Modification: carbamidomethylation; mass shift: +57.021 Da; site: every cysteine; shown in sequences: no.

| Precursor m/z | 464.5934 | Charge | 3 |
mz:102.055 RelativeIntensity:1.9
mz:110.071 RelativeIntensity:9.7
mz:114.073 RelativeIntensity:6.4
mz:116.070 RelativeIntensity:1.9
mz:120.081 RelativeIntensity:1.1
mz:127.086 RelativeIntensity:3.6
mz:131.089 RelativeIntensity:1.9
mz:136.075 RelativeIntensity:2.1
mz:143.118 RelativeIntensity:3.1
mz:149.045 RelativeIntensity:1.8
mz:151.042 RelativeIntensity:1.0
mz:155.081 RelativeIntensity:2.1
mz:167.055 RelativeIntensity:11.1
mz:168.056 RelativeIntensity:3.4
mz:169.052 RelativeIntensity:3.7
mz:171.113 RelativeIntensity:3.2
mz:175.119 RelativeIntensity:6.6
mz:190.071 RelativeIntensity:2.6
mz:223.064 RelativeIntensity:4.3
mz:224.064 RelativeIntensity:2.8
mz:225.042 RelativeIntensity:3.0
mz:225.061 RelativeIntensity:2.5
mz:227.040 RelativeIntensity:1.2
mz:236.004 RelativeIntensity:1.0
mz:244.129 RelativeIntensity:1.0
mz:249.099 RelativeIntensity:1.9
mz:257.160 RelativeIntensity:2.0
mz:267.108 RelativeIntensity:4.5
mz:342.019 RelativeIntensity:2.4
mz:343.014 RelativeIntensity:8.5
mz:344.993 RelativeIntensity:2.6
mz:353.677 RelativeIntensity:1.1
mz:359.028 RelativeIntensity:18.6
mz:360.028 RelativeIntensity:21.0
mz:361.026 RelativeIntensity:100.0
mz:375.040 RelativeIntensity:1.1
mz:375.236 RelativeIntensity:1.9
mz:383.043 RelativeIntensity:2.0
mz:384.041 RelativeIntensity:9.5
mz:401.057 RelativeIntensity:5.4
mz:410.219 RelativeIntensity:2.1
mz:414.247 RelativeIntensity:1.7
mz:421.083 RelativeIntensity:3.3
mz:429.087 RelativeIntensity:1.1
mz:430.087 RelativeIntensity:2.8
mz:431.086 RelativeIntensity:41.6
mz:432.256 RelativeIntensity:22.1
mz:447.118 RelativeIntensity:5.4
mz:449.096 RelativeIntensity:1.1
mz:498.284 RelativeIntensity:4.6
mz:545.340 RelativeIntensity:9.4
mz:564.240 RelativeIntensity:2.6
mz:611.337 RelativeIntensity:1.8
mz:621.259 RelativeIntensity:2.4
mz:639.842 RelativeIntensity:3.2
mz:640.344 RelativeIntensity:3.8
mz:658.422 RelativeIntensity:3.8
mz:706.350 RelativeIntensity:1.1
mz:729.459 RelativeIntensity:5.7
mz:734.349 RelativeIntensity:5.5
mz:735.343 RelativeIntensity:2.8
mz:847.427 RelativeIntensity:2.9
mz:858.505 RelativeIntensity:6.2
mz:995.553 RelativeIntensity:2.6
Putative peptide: LGPEHEALIGTVR (99%)
Elemental formula: C61H102N18O19; Monoisotopic mass: 1390.7569 Da; Bond coverage: 10 of 12; Neutral mass: 1390.758 Da; Stretches of unproven order: P3-E4, T11-V12
Labelled peaks: 432.26 [y4], 110.07 [immonium H], 545.34 [y5], 175.12 [y1], 858.51 [y8], 729.46 [y7], 734.35 [b7], 498.28 [y9++], 640.34 [y12++ 13C], 658.42 [y6], 171.11 [b2], 639.84 [y12++], 143.12 [a2], 847.43 [b8], 995.55 [y9], 564.24 [int. PEHEA], 257.16 [y2-NH3], 102.06 [immonium E], 375.24 [y3], 611.34 [y11++], 414.25 [y4-H2O], 706.35 [a7]

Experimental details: Recorded for this sample: organism: Mycobacterium smegmatis; material: cell lysate immunoprecipitate; treatment: anti-FLAG pull-down; time: 12 h growth. Proteins were proteolysed with trypsin. How were the spectra acquired? On orbitrap, using HCD.